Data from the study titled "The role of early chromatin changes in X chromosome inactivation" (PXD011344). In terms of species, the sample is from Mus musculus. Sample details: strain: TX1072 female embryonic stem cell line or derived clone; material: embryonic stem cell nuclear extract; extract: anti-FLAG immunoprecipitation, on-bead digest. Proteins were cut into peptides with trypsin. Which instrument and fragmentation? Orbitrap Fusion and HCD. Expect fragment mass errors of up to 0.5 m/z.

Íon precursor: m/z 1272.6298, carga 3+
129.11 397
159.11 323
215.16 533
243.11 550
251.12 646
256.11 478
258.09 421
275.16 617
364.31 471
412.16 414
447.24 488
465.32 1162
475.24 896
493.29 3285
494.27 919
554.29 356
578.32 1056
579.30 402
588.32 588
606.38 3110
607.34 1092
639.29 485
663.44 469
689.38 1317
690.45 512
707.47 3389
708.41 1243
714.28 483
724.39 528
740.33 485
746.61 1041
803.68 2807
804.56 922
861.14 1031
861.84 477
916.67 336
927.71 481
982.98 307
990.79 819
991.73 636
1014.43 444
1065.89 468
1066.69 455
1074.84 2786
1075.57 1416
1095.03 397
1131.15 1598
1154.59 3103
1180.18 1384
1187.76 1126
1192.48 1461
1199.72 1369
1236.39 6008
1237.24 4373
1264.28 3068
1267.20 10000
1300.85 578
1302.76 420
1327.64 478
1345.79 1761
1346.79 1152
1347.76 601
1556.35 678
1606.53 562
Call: ELLHITPGGGLQEPPEPSQDDNPTQVRWPGSAHQK - 99%
Monoisotopic mass: 3814.8663 Da | Bonds covered: 15 of 34 | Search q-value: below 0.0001
Annotated peaks:
1236.39  y22(2+)
707.47  b6
493.29  b4
606.38  b5
803.68  y14(2+)
1074.84  y19(2+)
1345.79  b13
1199.72  b12-NH3
689.38  b6-H2O
708.41  b6 isotope
465.32  y4-H2O or a4
1346.79  b13 isotope
1187.76  y21(2+)
607.34  b5 isotope
578.32  a5
746.61  y13(2+)
861.14  y15(2+)
494.27  b4 isotope
475.24  b4-H2O
990.79  b19(2+)
275.16  y2
588.32  b5-H2O
1300.85  y23(2+)
243.11  b2
215.16  a2
724.39  y7
690.45  b6-H2O isotope
1327.64  b13-H2O
258.09  y2-NH3
412.16  y3
129.11  y1-H2O
159.11  W immonium